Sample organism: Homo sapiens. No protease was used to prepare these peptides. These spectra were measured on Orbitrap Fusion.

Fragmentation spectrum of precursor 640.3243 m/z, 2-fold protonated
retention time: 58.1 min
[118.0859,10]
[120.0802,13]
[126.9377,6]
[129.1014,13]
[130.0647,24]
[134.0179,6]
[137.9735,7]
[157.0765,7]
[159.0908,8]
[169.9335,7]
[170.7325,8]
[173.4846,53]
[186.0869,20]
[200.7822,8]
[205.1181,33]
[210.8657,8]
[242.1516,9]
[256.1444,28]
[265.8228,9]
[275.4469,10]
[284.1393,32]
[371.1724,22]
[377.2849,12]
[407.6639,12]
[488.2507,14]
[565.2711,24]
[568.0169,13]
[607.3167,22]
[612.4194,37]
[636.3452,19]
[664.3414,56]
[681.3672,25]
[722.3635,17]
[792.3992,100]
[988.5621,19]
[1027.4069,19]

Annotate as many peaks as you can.
118.09: y1 | 205.12: y2 | 488.25: y4 | 186.09: b2 | 565.27: b5 | 664.34: b6 | 792.40: b7 | 636.35: a6 | 371.17: internal PWS | 159.09: Imm-W

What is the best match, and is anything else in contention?
GQLEHVQPWSV (0.99)

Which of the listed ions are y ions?
y1, y2 and y4.

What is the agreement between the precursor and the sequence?
Expected m/z 640.3251; deviation -1.3 ppm.